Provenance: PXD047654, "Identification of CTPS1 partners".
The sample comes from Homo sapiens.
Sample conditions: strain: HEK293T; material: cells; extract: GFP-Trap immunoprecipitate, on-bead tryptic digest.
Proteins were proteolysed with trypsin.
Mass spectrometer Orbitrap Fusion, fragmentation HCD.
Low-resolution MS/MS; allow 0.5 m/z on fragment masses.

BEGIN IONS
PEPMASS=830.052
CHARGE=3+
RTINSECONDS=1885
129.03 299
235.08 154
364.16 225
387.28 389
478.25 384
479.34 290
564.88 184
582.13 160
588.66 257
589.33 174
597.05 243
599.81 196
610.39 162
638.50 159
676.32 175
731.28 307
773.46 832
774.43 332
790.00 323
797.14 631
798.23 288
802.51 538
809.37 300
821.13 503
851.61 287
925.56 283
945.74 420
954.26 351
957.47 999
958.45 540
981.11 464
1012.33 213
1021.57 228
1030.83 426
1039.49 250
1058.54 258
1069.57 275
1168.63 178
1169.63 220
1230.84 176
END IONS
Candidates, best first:
1. GQTHSAGTNGTGVSM[Oxidation]EPSPPTPSFK	90%
Calculated mass: 2487.1336 Da; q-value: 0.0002; Measured neutral mass: 2487.134 Da; Stretches of unproven order: G1-A6, T8-T11, G12-V13, S14-E16, P17-S18, P20-T21, P22-K25
Labelled peaks:
- 129.03: y1-H2O
- 364.16: y3-NH3
- 387.28: y7^2+
- 478.25: y4
- 582.13: b6
- 676.32: y6
- 773.46: y7
- 774.43: y7 isotope
- 925.56: y18^2+
- 954.26: y19^2+
- 957.47: y9
- 958.45: y9 isotope
- 1012.33: b11
- 1069.57: b12 or y10-NH3
- 1168.63: b13